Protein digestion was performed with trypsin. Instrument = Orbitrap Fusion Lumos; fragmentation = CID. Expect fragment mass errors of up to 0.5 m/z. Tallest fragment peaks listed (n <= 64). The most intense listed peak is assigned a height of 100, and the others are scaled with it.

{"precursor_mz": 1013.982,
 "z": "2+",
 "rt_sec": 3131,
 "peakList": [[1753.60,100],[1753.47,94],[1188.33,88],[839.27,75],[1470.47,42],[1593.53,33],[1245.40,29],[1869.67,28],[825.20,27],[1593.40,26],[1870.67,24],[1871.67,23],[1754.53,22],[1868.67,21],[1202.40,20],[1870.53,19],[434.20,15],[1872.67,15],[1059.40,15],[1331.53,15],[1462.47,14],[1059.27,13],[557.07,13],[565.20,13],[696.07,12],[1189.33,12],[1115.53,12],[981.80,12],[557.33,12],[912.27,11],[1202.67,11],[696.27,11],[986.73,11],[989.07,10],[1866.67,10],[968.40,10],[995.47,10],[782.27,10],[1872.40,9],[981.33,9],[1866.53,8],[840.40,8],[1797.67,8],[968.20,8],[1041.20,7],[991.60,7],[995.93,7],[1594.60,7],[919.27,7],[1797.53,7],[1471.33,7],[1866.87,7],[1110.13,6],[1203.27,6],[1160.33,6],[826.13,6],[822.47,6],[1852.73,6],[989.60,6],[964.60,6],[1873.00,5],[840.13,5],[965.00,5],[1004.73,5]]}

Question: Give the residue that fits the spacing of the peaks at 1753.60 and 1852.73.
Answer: Difference 99.13, in line with valine (V) (residue mass 99.07).

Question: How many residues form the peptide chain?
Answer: Peptide length = 15 residues.

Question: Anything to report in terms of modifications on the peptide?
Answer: Yes. Reportable: a TMTpro tag on the N-terminus.

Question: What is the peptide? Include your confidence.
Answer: (tmtpro)-EMMESFEGPQPADVR, probability 99%

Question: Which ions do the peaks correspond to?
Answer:
  434.20 b1
  557.07 y5
  565.20 b2
  696.07 b3
  782.27 y7
  825.20 b4
  826.13 b4+i
  839.27 y8
  840.13 y8+i
  912.27 b5
  968.40 y9
  1004.73 parent-H2O^2
  1041.20 b6-H2O
  1059.40 b6
  1115.53 y10
  1160.33 a7
  1188.33 b7
  1189.33 b7+i
  1202.40 y11
  1245.40 b8
  1331.53 y12
  1462.47 y13
  1470.47 b10
  1471.33 b10+i
  1593.53 y14
  1594.60 y14+i
  1753.60 b13
  1754.53 b13+i
  1852.73 b14

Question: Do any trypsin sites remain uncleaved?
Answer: No.

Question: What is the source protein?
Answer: RNA-binding protein 5 (RBM5, P52756), residues 116 to 130.

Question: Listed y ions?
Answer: y5, y7, y8, y9, y10, y11, y12, y13 and y14.